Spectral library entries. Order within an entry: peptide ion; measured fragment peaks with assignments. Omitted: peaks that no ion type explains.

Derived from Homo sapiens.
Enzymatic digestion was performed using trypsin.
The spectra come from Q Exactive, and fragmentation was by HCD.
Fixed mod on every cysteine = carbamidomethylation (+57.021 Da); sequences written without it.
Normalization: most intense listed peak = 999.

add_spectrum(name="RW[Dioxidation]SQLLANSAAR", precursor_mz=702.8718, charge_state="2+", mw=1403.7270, peaks=[(112.0869, 57, "Imm-R-NH3"), (157.1083, 140, "y1-H2O"), (158.0917, 47, "y1-NH3"), (175.1188, 310, "y1"), (229.1291, 61, "y2-NH3"), (358.1508, 18, "b2-NH3"), (535.7717, 45, "b9-H2O^2"), (544.7768, 39, "b9^2"), (589.3035, 42, "y6"), (590.2656, 23, "b4"), (693.8653, 179, "precursor-H2O^2"), (694.3568, 999, "precursor-NH3^2"), (788.4415, 17, "a6"), (799.4036, 17, "b6-NH3"), (815.4748, 18, "y8"), (816.4308, 86, "b6"), (870.4391, 17, "b7-NH3"), (887.4706, 104, "b7"), (943.5323, 23, "y9"), (1001.5145, 46, "b8"), (1030.5632, 99, "y10"), (1060.5509, 21, "a9"), (1088.5470, 45, "b9"), (1131.5909, 38, "a10"), (1159.5792, 59, "b10"), (1202.6278, 123, "a11"), (1213.5953, 16, "b11-NH3"), (1230.6215, 100, "b11"), (1231.6072, 399, "y11-NH3"), (1248.6328, 142, "y11")])
Probability correct: 0.90

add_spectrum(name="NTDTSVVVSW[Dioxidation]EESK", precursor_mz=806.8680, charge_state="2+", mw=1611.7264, peaks=[(129.1022, 591, "y1-H2O"), (130.0862, 141, "y1-NH3"), (147.1125, 246, "y1"), (188.1030, 331, "a2"), (198.0875, 103, "b2-H2O"), (199.0712, 103, "b2-NH3"), (216.0978, 510, "b2"), (217.0819, 150, "int. TD"), (234.1448, 112, "y2"), (331.1248, 121, "b3"), (414.1613, 89, "b4-H2O"), (432.1716, 135, "b4"), (492.2295, 88, "y4"), (501.1925, 144, "b5-H2O"), (600.2612, 175, "b6-H2O"), (693.2710, 102, "y5-NH3"), (710.2972, 118, "y5"), (797.3297, 767, "y6"), (896.3981, 759, "y7"), (995.4657, 999, "y8"), (1094.5344, 328, "y9"), (1163.5542, 86, "y10-H2O"), (1181.5624, 340, "y10"), (1282.6204, 214, "y11"), (1397.6414, 207, "y12")])
Probability correct: 0.90

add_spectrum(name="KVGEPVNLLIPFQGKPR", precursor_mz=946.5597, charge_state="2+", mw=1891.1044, peaks=[(101.1076, 28, "a1"), (175.1186, 55, "y1"), (228.1711, 42, "b2"), (272.1718, 89, "y2"), (286.1396, 36, "int. VGE"), (311.1714, 57, "int. PVN"), (386.2395, 96, "a4"), (396.2238, 46, "b4-H2O"), (414.2339, 264, "b4"), (424.2556, 64, "int. PVNL"), (457.2871, 58, "y4"), (537.3380, 56, "int. PVNLL"), (558.3019, 64, "int. PFQGK"), (585.3480, 30, "y5"), (650.4238, 37, "int. PVNLLI"), (724.3989, 62, "b7"), (739.9451, 104, "y13^2"), (812.4413, 60, "y7-NH3"), (820.4607, 30, "b8-NH3"), (829.4659, 999, "y7"), (832.9753, 67, "y15^2"), (837.4832, 97, "b8"), (922.5673, 30, "a9"), (933.5420, 31, "b9-NH3"), (937.5530, 36, "precursor-H2O^2"), (938.0516, 128, "precursor-NH3^2"), (942.5504, 341, "y8"), (950.5666, 124, "b9"), (1035.6555, 41, "a10"), (1055.6338, 380, "y9"), (1063.6489, 233, "b10"), (1168.7175, 148, "y10"), (1282.7615, 205, "y11"), (1381.8274, 61, "y12"), (1461.8597, 30, "y13-NH3"), (1478.8822, 681, "y13"), (1664.9452, 96, "y15"), (1764.0150, 32, "y16")])
Probability correct: 0.99